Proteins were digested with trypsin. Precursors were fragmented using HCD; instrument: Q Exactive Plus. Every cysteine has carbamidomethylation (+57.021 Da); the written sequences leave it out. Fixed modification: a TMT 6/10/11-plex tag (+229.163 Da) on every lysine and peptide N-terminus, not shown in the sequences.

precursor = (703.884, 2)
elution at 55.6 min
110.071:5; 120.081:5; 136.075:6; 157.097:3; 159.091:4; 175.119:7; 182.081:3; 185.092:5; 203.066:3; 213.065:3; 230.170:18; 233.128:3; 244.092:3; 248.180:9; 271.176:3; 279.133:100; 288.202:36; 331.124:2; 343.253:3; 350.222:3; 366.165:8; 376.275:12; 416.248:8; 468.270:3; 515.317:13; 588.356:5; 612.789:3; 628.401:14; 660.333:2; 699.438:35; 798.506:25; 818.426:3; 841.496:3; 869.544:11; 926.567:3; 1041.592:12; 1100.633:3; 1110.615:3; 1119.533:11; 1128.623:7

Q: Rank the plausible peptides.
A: WVLAVAGDSPY
Match confidence: very high

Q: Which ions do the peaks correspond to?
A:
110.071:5 unknown; 120.081:5 unknown; 136.075:6 imm Y; 157.097:3 SP-CO internal; 159.091:4 imm W; 175.119:7 unknown; 182.081:3 y1+; 185.092:5 SP internal; 203.066:3 DS internal; 213.065:3 unknown; 230.170:18 whole tag; 233.128:3 unknown; 244.092:3 AGD internal; 248.180:9 unknown; 271.176:3 unknown; 279.133:100 y2+; 288.202:36 unknown; 331.124:2 AGDS internal; 343.253:3 unknown; 350.222:3 unknown; 366.165:8 y3+; 376.275:12 unknown; 416.248:8 b1+; 468.270:3 unknown; 515.317:13 b2+; 588.356:5 unknown; 612.789:3 unknown; 628.401:14 b3+; 660.333:2 unknown; 699.438:35 b4+; 798.506:25 b5+; 818.426:3 unknown; 841.496:3 unknown; 869.544:11 b6+; 926.567:3 b7+; 1041.592:12 b8+; 1100.633:3 a9+; 1110.615:3 b9-H2O+; 1119.533:11 unknown; 1128.623:7 b9+